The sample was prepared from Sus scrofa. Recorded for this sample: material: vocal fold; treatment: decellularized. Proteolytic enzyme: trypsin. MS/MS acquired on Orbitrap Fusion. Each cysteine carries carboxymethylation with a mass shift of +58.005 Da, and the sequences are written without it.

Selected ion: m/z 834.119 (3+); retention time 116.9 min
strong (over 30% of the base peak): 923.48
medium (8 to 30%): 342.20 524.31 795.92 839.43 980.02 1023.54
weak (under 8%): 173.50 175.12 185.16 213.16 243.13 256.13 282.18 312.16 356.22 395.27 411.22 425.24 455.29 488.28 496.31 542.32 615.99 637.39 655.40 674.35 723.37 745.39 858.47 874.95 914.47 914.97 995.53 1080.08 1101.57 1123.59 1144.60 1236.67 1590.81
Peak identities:
- 175.12: y1
- 488.28: y4
- 674.35: y6
- 745.39: y7
- 858.47: y8
- 995.53: y9
- 1123.59: y10
- 1236.67: y11
- 1590.81: y14
- 795.92: y14^2
- 839.43: y15^2
- 874.95: y16^2
- 923.48: y17^2
- 980.02: y18^2
- 1023.54: y19^2
- 1080.08: y20^2
- 1144.60: y21^2
- 213.16: b2
- 342.20: b3
- 455.29: b4
- 542.32: b5
- 655.40: b6
- 914.47: y17-18^2
- 914.97: y17-17^2
- 524.31: b5-18
- 637.39: b6-18
- 185.16: a2
- 243.13: int LE
- 256.13: int PAS
- 282.18: int IPA
- 356.22: int LEL
Top candidate: VLELSIPASPEQIQHLAGEIAER
Assignment confidence: 99%
Mods: none | Chemical formula: C110H182N30O36 | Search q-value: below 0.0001 | Measured neutral mass: 2499.335 Da